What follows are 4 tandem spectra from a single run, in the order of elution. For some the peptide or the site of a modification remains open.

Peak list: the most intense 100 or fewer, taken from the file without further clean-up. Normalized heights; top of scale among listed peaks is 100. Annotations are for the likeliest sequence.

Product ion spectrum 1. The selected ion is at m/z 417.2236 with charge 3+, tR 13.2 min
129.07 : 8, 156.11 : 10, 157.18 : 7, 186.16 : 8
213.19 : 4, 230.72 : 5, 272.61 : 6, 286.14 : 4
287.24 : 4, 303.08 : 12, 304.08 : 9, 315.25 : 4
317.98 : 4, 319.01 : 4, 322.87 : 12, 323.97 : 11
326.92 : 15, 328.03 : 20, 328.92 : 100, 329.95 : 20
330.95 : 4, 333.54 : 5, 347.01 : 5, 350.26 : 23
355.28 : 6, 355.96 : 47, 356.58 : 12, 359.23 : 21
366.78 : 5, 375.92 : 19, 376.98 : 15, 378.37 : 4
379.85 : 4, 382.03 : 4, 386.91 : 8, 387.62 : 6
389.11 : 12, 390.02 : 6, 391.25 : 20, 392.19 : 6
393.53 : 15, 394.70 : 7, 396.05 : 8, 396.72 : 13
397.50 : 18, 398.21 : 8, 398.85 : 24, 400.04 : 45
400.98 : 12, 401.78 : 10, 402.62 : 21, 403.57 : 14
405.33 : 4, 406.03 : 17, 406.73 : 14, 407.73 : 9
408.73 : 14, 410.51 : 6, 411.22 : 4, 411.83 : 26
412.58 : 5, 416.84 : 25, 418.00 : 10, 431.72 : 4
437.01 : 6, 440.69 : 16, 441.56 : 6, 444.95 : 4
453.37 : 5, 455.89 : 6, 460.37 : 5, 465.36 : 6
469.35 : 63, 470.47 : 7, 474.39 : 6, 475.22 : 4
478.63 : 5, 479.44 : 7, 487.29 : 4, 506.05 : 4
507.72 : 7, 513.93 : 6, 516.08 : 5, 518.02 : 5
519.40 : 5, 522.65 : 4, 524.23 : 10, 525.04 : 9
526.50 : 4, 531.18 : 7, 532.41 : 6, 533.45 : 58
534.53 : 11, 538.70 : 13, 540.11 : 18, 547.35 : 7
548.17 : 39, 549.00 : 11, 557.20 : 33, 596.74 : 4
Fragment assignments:
156.11 y1
350.26 y2
355.96 y10+++
356.58 y6++
440.69 y8++
469.35 y9++
533.45 y10++
548.17 b11++
Possible sequences:
  ALKGPAPAHGH[Carbamidomethyl]H, probability 35%
  ALKGPAPAHGHH[Carbamidomethyl], probability 30%
  ALKGPAPAH[Carbamidomethyl]GHH, probability 5%
The peaks do not settle the modification site.

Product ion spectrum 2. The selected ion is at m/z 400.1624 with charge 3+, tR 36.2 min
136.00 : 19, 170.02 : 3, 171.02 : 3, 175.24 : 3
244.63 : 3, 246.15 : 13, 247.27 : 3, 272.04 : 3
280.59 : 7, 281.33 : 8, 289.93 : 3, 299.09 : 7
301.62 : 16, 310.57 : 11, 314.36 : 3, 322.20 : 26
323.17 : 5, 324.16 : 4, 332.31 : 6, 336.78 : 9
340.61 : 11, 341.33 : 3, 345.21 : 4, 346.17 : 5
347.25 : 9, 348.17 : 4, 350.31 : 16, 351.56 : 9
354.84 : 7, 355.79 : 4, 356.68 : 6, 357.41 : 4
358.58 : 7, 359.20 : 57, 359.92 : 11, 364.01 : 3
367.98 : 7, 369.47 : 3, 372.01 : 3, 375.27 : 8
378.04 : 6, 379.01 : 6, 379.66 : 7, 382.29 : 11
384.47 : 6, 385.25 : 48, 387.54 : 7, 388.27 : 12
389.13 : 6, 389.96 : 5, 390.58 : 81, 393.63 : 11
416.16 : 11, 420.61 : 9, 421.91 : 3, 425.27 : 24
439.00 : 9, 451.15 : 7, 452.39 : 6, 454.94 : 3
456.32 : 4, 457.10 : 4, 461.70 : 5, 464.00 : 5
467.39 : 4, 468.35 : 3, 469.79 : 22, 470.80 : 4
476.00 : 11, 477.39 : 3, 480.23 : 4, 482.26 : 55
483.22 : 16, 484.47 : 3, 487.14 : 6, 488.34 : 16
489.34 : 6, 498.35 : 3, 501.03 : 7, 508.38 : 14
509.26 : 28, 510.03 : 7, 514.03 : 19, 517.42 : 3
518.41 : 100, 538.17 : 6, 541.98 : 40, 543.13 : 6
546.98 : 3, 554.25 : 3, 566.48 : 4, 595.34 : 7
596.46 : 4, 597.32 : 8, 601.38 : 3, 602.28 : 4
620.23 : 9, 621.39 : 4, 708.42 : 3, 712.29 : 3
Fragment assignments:
175.24 y1
301.62 b4++
322.20 y2
350.31 b2 or b5-H2O++
359.20 b5++
425.27 y6++
482.26 y3
483.22 y3 M+1
518.41 y7++
597.32 y4
602.28 b4
712.29 y5
Possible sequences:
  YWHDN[Deamidated]C[Carbamidomethyl]FR, probability 98%
Cleavages seen: 7 of 7 | Residues the ladder does not order: none

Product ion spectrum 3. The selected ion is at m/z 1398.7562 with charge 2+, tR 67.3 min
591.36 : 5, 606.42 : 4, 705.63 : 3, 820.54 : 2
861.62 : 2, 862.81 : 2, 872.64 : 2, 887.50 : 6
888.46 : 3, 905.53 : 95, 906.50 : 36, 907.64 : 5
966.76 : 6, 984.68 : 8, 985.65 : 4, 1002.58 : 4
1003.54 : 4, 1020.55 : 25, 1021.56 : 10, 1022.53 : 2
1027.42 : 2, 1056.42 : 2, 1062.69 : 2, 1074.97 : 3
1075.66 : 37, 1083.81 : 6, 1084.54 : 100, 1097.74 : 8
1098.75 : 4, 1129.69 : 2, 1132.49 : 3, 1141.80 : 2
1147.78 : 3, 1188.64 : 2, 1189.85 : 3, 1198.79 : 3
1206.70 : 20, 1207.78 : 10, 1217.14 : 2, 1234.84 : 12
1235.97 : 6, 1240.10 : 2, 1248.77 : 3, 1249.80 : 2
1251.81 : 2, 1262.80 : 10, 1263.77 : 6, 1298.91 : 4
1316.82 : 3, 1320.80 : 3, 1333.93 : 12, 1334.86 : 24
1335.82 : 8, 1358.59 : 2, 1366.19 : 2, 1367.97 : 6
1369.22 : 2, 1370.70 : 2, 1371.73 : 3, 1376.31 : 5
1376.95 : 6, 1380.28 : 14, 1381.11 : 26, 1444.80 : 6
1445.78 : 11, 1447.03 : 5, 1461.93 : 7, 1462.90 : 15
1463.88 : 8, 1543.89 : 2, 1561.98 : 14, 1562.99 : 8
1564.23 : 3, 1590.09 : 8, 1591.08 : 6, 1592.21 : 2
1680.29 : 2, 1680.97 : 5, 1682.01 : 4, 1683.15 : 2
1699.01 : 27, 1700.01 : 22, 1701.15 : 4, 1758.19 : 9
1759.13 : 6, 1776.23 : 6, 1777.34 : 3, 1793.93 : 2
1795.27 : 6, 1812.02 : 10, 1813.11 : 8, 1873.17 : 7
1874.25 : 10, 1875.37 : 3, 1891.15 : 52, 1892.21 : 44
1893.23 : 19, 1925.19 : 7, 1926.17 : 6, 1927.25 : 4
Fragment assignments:
591.36 y5
887.50 y8-H2O
905.53 y8
906.50 y8 M+1
966.76 b10-H2O
984.68 b10
985.65 b10 M+1
1002.58 y9-H2O
1020.55 y9
1021.56 y9 M+1
1084.54 y19++
1097.74 b11
1098.75 b11 M+1
1188.64 y10-H2O
1206.70 y10
1207.78 y10 M+1
1234.84 b12
1235.97 b12 M+1
1248.77 y22++
1333.93 b13
1334.86 y11
1335.82 y11 M+1
1444.80 y12-H2O
1445.78 y12-NH3
1461.93 b14
1462.90 y12
1463.88 y12 M+1
1543.89 y13-H2O
1561.98 y13
1562.99 y13 M+1
1590.09 b15
1591.08 b15 M+1
1680.97 y14-H2O
1699.01 y14
1700.01 y14 M+1
1758.19 b16-H2O
1776.23 b16
1777.34 b16 M+1
1812.02 y15
1813.11 y15 M+1
1873.17 b17-H2O
1874.25 b17-NH3
1875.37 b17-NH3 M+1
1891.15 b17
1892.21 b17 M+1
1925.19 y16
1926.17 y16 M+1
Possible sequences:
  SLVTLDGGKLIHVQKWN[Deamidated]GQETTLTR picked at isotope +1, probability 65%

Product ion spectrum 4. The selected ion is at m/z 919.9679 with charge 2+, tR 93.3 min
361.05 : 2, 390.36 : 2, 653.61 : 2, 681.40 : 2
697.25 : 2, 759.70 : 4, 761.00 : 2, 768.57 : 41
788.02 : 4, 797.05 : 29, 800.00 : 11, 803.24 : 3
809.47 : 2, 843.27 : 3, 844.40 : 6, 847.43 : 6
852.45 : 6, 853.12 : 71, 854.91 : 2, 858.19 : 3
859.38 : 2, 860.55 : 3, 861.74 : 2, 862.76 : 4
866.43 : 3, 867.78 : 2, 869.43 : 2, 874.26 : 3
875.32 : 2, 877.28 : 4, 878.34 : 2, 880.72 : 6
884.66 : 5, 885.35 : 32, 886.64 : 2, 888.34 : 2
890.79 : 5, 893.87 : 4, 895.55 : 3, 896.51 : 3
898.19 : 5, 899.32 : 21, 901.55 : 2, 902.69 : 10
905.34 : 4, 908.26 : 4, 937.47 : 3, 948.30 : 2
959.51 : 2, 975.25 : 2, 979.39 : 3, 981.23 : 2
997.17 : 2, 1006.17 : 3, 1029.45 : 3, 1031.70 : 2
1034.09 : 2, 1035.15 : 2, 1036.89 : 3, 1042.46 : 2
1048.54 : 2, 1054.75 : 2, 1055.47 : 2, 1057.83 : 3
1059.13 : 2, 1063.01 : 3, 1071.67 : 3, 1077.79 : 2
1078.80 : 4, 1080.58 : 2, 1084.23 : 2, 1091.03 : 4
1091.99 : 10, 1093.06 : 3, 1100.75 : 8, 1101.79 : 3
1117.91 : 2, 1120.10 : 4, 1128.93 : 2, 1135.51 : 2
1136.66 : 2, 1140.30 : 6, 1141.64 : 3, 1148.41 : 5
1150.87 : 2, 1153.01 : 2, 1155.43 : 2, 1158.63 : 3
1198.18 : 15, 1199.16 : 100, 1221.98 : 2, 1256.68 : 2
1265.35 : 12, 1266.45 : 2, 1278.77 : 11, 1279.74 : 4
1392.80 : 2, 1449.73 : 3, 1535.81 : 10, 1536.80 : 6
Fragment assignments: -
Possible sequences: none found

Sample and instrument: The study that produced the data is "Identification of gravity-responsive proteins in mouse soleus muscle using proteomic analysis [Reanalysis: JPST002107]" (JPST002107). Source species: Mus musculus. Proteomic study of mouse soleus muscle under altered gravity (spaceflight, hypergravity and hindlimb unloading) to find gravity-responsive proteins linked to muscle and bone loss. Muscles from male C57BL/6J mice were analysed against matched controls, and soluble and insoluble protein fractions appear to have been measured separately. The sample was digested using trypsin. MS/MS on LTQ Orbitrap Elite, fragmentation by CID. Low-resolution MS/MS; allow 0.5 m/z on fragment masses.